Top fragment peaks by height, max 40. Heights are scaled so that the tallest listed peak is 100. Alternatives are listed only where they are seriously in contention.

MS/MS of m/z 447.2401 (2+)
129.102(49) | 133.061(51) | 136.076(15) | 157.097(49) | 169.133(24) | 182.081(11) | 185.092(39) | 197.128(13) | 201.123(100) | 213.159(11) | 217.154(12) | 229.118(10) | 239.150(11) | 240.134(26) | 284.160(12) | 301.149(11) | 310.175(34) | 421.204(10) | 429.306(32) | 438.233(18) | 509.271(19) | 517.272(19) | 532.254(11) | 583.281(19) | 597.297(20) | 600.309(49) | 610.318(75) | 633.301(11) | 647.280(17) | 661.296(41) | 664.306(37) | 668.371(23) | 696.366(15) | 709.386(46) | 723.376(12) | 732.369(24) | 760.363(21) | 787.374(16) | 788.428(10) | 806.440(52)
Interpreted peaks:
m/z 182.08: y1 +Y
m/z 310.18: y2 +K
m/z 438.23: y3 +Q
m/z 509.27: y4 +A
m/z 610.32: y5 +T
m/z 709.39: y6 +V
m/z 806.44: y7 +P
m/z 185.09: b2 +SP
m/z 284.16: b3 +V
m/z 421.20: y3-NH3
m/z 788.43: y7-H2O
m/z 157.10: a2
m/z 301.15: int TAQ
m/z 136.08: Y immonium
Possible peptides:
* SPVTAQKY | secure
Modified residues: none | Matched intensity: 37% | Bond coverage: 7 of 7 | Measured neutral mass: 892.466 Da | Order not fixed by the main ion series: none

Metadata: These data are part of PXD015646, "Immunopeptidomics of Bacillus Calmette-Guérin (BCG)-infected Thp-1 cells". Data were acquired on peptides that had not been treated with a protease. The mass spectrometer used for acquisition was Orbitrap Fusion Lumos.